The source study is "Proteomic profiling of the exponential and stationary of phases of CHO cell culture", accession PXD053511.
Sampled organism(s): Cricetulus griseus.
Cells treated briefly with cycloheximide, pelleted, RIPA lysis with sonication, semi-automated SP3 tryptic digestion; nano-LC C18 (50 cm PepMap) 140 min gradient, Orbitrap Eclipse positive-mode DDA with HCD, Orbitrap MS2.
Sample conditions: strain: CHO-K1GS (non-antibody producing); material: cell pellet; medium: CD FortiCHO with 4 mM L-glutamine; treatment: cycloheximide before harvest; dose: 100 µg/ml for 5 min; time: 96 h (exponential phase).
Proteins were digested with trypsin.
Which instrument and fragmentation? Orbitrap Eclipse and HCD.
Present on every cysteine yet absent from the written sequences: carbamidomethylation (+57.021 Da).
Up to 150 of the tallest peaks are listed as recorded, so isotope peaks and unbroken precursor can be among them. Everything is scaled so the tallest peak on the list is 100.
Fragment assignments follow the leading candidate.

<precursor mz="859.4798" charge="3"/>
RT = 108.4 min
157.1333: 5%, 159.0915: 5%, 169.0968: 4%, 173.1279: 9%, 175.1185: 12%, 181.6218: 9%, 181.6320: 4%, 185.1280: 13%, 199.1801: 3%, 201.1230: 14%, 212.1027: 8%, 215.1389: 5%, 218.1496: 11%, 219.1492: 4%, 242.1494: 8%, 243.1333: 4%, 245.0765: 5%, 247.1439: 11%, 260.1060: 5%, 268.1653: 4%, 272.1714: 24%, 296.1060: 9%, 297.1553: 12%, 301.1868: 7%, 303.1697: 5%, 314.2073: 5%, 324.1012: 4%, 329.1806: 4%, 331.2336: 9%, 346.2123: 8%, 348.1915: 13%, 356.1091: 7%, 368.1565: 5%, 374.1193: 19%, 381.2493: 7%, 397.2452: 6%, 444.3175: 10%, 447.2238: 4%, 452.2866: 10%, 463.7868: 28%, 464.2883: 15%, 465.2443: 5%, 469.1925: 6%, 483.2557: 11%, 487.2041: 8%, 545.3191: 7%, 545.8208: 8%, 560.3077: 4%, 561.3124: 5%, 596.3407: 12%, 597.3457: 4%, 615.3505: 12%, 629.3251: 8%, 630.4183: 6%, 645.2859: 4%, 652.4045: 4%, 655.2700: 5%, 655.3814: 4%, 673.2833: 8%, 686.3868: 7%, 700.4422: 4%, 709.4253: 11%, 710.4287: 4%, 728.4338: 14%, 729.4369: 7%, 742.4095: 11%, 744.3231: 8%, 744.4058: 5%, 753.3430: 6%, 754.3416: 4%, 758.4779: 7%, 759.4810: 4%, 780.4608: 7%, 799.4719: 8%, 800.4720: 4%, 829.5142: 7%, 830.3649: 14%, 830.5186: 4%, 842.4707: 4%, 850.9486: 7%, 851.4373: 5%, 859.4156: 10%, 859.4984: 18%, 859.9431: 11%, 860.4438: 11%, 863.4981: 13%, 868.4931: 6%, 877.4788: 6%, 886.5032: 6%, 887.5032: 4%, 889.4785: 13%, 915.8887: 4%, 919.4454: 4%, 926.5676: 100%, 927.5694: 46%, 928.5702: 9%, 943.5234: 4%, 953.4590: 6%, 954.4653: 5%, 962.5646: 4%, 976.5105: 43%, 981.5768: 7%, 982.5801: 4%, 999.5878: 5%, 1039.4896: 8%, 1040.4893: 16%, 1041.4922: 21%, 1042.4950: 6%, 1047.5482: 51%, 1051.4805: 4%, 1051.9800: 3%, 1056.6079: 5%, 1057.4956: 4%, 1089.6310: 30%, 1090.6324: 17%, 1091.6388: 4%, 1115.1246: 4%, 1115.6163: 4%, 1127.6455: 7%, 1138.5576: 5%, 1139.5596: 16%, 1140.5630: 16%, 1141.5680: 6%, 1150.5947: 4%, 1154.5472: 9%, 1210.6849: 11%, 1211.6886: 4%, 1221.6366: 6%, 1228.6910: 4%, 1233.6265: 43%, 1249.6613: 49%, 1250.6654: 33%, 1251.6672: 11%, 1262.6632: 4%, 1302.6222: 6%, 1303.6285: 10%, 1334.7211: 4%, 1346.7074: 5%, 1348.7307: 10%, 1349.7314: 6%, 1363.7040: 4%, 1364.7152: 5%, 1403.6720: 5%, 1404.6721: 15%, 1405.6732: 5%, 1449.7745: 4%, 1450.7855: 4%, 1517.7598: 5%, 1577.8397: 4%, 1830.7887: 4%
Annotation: 218.15 y2 | 331.23 y3 | 444.32 y4 | 630.42 y6 | 758.48 y7 | 829.51 y8 | 926.57 y9 | 463.79 y9²⁺ | 1089.63 y10 | 545.32 y10²⁺ | 1249.66 y11 | 1348.73 y12 | 1449.77 y13 | 1577.84 y15 | 889.48 y17²⁺ | 1115.12 y22²⁺ | 185.13 b2 | 348.19 b3 | 615.35 b6 | 728.43 b7 | 799.47 b8 | 886.50 b9 | 999.59 b10 | 1056.61 b11 | 1127.65 b12 | 1228.69 b13 | 201.12 y2-NH3 | 314.21 y3-NH3 | 868.49 b9-H2O | 981.58 b10-H2O | 1210.68 b13-H2O | 157.13 a2 | 700.44 a7 | 242.15 internal GLA | 268.17 internal PLG | 297.16 internal PAQ | 329.18 internal GLAS | 381.25 internal PLGL | 452.29 internal PLGLA | 483.26 internal PAQSV | 596.34 internal PAQSVI | 464.29 y9²⁺ isotope | 545.82 y10²⁺ isotope | 597.35 internal PAQSVI isotope | 729.44 b7 isotope | 759.48 y7 isotope | 800.47 b8 isotope | 830.52 y8 isotope | 887.50 b9 isotope | 927.57 y9 isotope | 928.57 y9 2nd isotope | 982.58 b10-H2O isotope | 1090.63 y10 isotope | 1091.64 y10 2nd isotope | 1211.69 b13-H2O isotope | 1250.67 y11 isotope | 1251.67 y11 2nd isotope | 1349.73 y12 isotope | 1450.79 y13 isotope
Assignment: IAYPLGLASLGATVCYPAQSVIIAK 0.99
Chemical formula: C119H194N28O33S; Precursor mass error: +3.6 ppm; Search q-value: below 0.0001; Observed mass: 2575.418 Da; Stretches of unproven order: I1-A2, P4-G6, S20-V21, A24-K25
Probable second peptide in the scan: EDELWASFLNDVGPK, 2+, precursor 860.42. Ions: 245.08 b2 | 301.19 y3 | 374.12 b3 | 487.20 b4 | 629.33 y6 | 673.28 b5 | 742.41 y7 | 744.32 b6 | 976.51 y9 | 1047.55 y10 | 1233.63 y11 | 1346.71 y12